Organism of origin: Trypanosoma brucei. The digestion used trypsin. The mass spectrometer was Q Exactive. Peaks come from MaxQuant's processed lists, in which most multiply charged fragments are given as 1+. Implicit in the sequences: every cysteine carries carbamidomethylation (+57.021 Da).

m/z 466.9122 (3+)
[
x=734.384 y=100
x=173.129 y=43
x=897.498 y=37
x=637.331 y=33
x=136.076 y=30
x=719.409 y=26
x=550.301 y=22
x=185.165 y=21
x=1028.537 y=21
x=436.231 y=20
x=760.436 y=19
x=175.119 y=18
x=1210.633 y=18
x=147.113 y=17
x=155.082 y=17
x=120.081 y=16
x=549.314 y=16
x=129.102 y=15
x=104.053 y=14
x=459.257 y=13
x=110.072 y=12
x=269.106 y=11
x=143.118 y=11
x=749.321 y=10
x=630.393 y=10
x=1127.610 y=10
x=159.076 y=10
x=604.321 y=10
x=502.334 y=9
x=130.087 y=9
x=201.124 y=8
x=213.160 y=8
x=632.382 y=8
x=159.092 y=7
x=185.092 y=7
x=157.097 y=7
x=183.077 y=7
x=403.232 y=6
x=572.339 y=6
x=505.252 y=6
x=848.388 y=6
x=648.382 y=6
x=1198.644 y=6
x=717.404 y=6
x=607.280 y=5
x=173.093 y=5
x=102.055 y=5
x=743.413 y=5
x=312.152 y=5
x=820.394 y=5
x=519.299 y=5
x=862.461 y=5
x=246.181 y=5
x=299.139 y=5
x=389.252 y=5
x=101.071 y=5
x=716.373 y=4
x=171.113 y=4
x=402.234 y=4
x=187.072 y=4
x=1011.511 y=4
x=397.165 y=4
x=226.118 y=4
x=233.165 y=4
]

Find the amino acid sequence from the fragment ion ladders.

From precursor m/z 466.9122 and charge 3+, the neutral mass comes to 1397.715 Da.

y series, C-terminal residue first, counted from water plus a proton (19.018):
y1 147.113: +128.095 = K
y2 246.181: +99.068 = V
y4 519.299: +273.118 = a gap (could be C(+57.02) + L/I, or S + W, in either order)
y5 632.382: +113.083 = L/I
y6 760.436: +128.054 = Q
y7 897.498: +137.062 = H
y8 1028.537: +131.039 = M
y9 1127.610: +99.073 = V
y10 1198.644: +71.034 = A
From the final y ion to the whole peptide (MH+): 200.08 = a gap (could be A + E, in either order)

Putting the steps together: (200.08 Da)AVMHQL(273.118 Da)VK. This is not a full sequence. Each L may be isoleucine.

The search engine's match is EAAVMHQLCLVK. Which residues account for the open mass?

EA accounts for the 200.08 gap (calc. 200.080).
C[+57.0215]L accounts for the 273.118 gap (calc. 273.115).
Calculated mass 1397.716 Da; observed 1397.715 Da.

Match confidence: confident, 99%
Peak identities:
101.07  imm Q
102.06  a1
104.05  imm M
110.07  imm H
129.10  y1-H2O
130.09  y1-NH3
147.11  y1
173.09  a2
183.08  b2-H2O
246.18  y2
397.17  int MHQ
519.30  y4
632.38  y5
743.41  y6-NH3
760.44  y6
897.50  y7
1011.51  y8-NH3
1028.54  y8
1127.61  y9
1198.64  y10